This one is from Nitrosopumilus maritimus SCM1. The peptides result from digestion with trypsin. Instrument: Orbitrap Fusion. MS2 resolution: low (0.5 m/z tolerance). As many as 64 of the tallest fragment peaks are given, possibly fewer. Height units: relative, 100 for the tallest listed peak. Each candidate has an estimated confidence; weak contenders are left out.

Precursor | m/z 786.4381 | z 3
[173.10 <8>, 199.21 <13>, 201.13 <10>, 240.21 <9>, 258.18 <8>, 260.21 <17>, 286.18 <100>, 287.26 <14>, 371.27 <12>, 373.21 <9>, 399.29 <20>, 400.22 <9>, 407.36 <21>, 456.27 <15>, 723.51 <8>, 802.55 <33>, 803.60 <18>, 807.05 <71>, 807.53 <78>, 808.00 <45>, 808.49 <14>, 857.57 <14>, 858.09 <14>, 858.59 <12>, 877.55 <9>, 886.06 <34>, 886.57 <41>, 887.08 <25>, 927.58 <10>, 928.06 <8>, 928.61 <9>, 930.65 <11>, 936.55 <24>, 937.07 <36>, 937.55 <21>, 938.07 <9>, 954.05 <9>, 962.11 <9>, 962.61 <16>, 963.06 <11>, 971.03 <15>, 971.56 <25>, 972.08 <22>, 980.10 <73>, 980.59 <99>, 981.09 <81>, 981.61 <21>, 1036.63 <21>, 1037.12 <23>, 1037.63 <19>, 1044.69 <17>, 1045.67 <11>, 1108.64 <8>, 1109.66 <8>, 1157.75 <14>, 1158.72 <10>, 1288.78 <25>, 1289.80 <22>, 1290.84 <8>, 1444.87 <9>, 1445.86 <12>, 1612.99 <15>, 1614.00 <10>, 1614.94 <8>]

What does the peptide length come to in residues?
Peptide length = 23 residues.

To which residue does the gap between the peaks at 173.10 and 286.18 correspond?
The interval measures 113.08 and matches leucine or isoleucine (L/I), residue mass 113.08.

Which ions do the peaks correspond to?
173.10: b(2) | 258.18: a(3) | 260.21: y(2) | 286.18: b(3) | 371.27: a(4) | 373.21: b(8)++ | 399.29: b(4) | 407.36: y(3) | 802.55: y(7) | 803.60: y(7) iso1 | 807.05: y(15)++ | 857.57: y(16)++ | 886.06: y(17)++ | 927.58: y(18)-H2O++ | 930.65: y(8) | 936.55: y(18)++ | 980.10: y(19)++ | 1036.63: y(20)++ | 1044.69: y(9) | 1045.67: y(9) iso1 | 1157.75: y(10) | 1158.72: y(10) iso1 | 1288.78: y(11) | 1289.80: y(11) iso1 | 1444.87: y(13) | 1612.99: y(15) | 1614.00: y(15) iso1

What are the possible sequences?
GDIISTGTPAGVMLNKPNAIFLK (prob. 99%)

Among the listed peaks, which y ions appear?
y2, y3, y7, y8, y9, y10, y11, y13, y15, y16, y17, y18, y19 and y20.

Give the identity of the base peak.
The peak at m/z 286.18 comes from b(3), that is, the first 3 residues (GDI), charge 1+.

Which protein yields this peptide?
5-carboxymethyl-2-hydroxymuconate Delta-isomerase (Nmar_0310, A9A422), residues 242 to 264.

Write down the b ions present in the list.
b2, b3, b4 and b8.